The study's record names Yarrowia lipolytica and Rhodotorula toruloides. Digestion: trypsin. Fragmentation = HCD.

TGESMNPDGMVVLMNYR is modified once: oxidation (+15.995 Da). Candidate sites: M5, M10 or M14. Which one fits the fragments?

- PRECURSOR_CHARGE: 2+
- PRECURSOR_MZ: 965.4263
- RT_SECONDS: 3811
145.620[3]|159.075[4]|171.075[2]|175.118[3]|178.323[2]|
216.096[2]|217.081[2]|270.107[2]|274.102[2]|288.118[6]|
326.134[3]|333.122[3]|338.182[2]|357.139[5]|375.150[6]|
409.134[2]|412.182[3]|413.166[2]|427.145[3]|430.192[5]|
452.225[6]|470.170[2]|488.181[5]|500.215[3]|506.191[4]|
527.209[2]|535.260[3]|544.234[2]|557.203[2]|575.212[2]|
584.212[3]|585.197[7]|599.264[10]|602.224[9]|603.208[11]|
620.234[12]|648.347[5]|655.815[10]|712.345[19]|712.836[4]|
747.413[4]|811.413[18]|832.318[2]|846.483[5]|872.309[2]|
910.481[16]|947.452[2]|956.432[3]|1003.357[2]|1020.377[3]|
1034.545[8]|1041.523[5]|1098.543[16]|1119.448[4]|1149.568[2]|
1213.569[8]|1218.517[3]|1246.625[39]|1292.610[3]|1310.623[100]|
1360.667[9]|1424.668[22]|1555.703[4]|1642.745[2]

Result: site M14, TGESMNPDGMVVLM[Oxidation]NYR. Compatible with y5 at 712.345, y6 at 811.413 and y7 at 910.481: M14. Not compatible: M10. The signal assigned to y5 at 712.345, y11 at 1310.623 and y12 at 1424.668 is compatible with M14 and not with M5.

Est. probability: 99%
Peaks accounted for:
- 175.118: y1 +R
- 338.182: y2 +Y
- 452.225: y3 +N
- 599.264: y4 +M[Oxidation]
- 712.345: y5 +L
- 811.413: y6 +V
- 910.481: y7 +V
- 1041.523: y8 +M
- 1098.543: y9 +G
- 1213.569: y10 +D
- 1310.623: y11 +P
- 655.815: y11 2+
- 1424.668: y12 +N
- 712.836: y12 2+
- 1555.703: y13 +M
- 1642.745: y14 +S
- 159.075: b2 +TG
- 288.118: b3 +E
- 375.150: b4 +S
- 506.191: b5 +M
- 620.234: b6 +N
- 832.318: b8 +PD
- 1020.377: b10 +GM
- 1119.448: b11 +V
- 1218.517: b12 +V
- 535.260: y4-CH4SO
- 648.347: y5-CH4SO
- 747.413: y6-CH4SO
- 846.483: y7-CH4SO
- 1034.545: y9-CH4SO
- 1149.568: y10-CH4SO
- 1246.625: y11-CH4SO
- 1292.610: y11-H2O
- 1360.667: y12-CH4SO
- 270.107: b3-H2O
- 357.139: b4-H2O
- 488.181: b5-H2O
- 602.224: b6-H2O
- 603.208: b6-NH3
- 872.309: b9-NH3
- 1003.357: b10-NH3
- 956.432: precursor-H2O 2+
- 217.081: internal ES
- 274.102: internal GES
- 333.122: internal SMN
- 500.215: internal PDGMV